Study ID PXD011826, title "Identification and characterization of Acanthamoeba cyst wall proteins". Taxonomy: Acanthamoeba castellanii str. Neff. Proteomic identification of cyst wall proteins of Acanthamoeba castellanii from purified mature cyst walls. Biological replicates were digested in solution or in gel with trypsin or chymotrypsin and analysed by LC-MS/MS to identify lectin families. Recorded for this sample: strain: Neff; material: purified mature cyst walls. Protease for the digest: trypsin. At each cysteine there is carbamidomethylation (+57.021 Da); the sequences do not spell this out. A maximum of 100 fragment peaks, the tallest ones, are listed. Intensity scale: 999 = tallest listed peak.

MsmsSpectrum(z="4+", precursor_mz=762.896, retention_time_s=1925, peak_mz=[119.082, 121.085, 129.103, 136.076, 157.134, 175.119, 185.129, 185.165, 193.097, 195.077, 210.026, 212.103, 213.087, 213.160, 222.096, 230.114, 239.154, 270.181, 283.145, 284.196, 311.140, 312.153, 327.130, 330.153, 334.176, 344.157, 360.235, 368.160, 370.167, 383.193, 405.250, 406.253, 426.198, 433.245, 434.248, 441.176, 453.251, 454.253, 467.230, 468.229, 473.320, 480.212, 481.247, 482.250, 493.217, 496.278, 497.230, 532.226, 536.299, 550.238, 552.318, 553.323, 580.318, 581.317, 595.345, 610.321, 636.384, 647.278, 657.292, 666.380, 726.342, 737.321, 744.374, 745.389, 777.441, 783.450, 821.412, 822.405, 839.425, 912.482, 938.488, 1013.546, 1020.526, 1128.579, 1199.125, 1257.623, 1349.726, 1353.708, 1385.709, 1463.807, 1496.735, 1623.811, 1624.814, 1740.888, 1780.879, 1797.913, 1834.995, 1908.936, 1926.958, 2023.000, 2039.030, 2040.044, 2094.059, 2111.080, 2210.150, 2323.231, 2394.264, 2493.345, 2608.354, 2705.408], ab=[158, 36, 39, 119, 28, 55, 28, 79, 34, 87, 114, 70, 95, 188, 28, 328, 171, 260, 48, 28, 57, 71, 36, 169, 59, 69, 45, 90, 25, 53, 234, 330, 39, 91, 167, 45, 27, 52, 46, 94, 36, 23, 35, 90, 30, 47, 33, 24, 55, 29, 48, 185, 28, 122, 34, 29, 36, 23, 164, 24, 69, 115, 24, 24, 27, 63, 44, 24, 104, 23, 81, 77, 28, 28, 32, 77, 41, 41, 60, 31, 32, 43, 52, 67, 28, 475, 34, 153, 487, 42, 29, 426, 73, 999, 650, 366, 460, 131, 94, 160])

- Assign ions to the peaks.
  175.119 (y1+ +R), 360.235 (y3+ +GK), 473.320 (y4+ +L), 636.384 (y5+ +Y), 783.450 (y6+ +F), 1013.546 (y8+ +TE), 1128.579 (y9+ +D), 1257.623 (y10+ +E), 1385.709 (y11+ +K), 821.412 (y13++ +QQ), 1740.888 (y14+ +V), 1797.913 (y15+ +G), 1926.958 (y16+ +E), 2040.044 (y17+ +I), 1020.526 (y17++), 2111.080 (y18+ +A), 2210.150 (y19+ +V), 2323.231 (y20+ +L), 2394.264 (y21+ +A), 2493.345 (y22+ +V), 2608.354 (y23+ +D), 2705.408 (y24+ +P), 230.114 (b2+ +TQ), 344.157 (b3+ +N), 726.342 (b7+), 839.425 (b8+ +L), 938.488 (b9+ +V), 1496.735 (y12-NH3+), 1623.811 (y13-H2O+), 1624.814 (y13-NH3+), 1780.879 (y15-NH3+), 1908.936 (y16-H2O+), 2023.000 (y17-NH3+), 2094.059 (y18-NH3+), 212.103 (b2-H2O+), 213.087 (b2-NH3+), 327.130 (b3-NH3+), 822.405 (b8-NH3+), 157.134 (int AL-CO), 185.129 (int AL), 185.165 (int LV-CO), 213.160 (int LV), 283.145 (int FY-CO), 284.196 (int VAL), 311.140 (int FY), 312.153 (int PDV), 334.176 (int YLG), 383.193 (int PDVA), 426.198 (int NPDV), 481.247 (int FYLG), 496.278 (int PDVAL), 595.345 (int PDVALV), 136.076 (immonium Y)

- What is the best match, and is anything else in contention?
  * TQNPDVALVAIEGVQQKEDTEFYLGKR [99%]

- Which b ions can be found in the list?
  b2, b3, b7, b8 and b9.

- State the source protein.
  Ribosomal protein L35Ae, putative (ACA1_038130, L8GLP8), residues 23 to 49.